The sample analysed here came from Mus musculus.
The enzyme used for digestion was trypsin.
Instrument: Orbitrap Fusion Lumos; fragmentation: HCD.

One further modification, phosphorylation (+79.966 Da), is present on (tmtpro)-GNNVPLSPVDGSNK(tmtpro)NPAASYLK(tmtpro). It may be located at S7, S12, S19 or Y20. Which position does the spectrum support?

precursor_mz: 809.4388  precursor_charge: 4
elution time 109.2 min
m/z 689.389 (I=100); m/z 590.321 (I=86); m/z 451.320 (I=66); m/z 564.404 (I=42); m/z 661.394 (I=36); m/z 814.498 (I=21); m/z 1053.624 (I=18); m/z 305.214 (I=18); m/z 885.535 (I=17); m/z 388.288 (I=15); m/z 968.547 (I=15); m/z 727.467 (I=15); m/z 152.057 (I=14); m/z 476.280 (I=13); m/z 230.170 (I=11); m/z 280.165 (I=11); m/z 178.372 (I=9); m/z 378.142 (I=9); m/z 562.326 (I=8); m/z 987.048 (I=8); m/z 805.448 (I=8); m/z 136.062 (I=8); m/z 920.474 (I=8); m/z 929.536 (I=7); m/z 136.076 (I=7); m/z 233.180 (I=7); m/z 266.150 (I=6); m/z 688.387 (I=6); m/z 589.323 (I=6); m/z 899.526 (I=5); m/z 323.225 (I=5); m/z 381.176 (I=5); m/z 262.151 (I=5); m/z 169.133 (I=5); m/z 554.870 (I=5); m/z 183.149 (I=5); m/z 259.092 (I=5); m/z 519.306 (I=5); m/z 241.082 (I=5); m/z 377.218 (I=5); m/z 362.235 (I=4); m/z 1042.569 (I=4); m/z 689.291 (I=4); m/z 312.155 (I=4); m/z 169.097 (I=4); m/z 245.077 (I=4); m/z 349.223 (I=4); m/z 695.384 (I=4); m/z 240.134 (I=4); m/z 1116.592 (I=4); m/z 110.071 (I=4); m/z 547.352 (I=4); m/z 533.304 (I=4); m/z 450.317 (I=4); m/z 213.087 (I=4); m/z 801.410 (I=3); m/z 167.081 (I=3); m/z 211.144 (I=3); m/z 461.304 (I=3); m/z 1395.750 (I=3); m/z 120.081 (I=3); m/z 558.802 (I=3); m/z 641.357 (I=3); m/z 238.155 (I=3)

Placement on S7 fits y12++ at 929.536 and y13++ at 987.048; placement on S12 does not. The site that agrees with y4+ at 814.498, y5+ at 885.535 and y7+ at 1053.624 is S7 and not S19. A modification at S7 accounts for y4+ at 814.498, y5+ at 885.535 and y7+ at 1053.624, whereas one at Y20 does not. Modified at S7: (tmtpro)-GNNVPLS(ph)PVDGSNK(tmtpro)NPAASYLK(tmtpro).

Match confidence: firm, 99%
Peak annotations:
y1+ 451.320
y2+ 564.404
y3+ 727.467
y4+ 814.498
y5+ 885.535
y7+ 1053.624
y12++ 929.536
y13++ 987.048
b1+ 362.235
b2+ 476.280
b3+ 590.321
b4+ 689.389
b6+ 899.526
b7-H3PO4+ 968.547
b15-H3PO4++ 1042.569
a3+ 562.326
a4+ 661.394
PA internal 169.097
PL-CO internal 183.149
PL internal 211.144
PAA internal 240.134
PVD internal 312.155
PLS(ph) internal 378.142
NK(tmtpro) internal 547.352
PLS(ph)PVD internal 689.291
imm. Y 136.076
whole tag 305.214